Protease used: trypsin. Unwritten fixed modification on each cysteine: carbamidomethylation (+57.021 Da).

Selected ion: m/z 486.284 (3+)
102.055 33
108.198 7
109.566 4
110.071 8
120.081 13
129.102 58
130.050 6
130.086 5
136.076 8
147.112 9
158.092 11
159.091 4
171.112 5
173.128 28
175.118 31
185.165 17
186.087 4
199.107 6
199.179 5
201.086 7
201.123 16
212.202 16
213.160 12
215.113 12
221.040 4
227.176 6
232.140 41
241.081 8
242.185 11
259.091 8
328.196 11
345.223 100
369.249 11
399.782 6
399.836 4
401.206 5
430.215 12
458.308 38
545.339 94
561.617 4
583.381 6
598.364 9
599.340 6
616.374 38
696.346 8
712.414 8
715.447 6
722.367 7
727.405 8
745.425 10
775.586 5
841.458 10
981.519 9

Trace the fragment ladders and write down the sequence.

Precursor m/z 486.284, charge 3+, neutral mass 1455.830 Da.

y ladder, read from the C-terminal end, beginning with water plus a proton (19.018):
y1 175.118: +156.100 = R
y2 232.140: +57.022 = G
y3 345.223: +113.083 = L/I
y4 458.308: +113.085 = L/I
y5 545.339: +87.031 = S
y6 616.374: +71.035 = A
y7 745.425: +129.051 = E
From the last y ion to the intact peptide (MH+): 711.41 = a gap (residues unknown)

From a start of one proton (1.007), the b ions read from the N-terminal end:
b2 242.185: +241.178 = possibly K + L/I
b? 583.381: +341.196 = a gap (residues unknown)
b? 712.414: +129.033 = E
b? 841.458: +129.044 = E

These singly charged ions give only part of the sequence: {241.178}{341.196}EEASLLGR. I and L are not distinguished.

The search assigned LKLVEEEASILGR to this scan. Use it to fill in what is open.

Gap 241.178 -> LK (241.179)
Gap 341.196 -> LVE (341.195)
Total: 1455.830 Da calculated, 1455.830 Da from the precursor.

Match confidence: 98%
Annotation: 175.118 y1, 232.140 y2, 345.223 y3, 458.308 y4, 545.339 y5, 616.374 y6, 745.425 y7, 242.185 b2, 583.381 b5, 712.414 b6, 841.458 b7, 158.092 y1-NH3, 215.113 y2-NH3, 328.196 y3-NH3, 598.364 y6-H2O, 599.340 y6-NH3, 727.405 y7-H2O, 981.519 b9-H2O, 171.112 internal LG, 173.128 internal SI-CO, 185.165 internal LV-CO, 199.179 internal IL-CO, 201.086 internal EA, 201.123 internal SI, 213.160 internal LV, 227.176 internal IL, 241.081 internal EE-H2O, 259.091 internal EE, 401.206 internal EASI, 102.055 Imm-E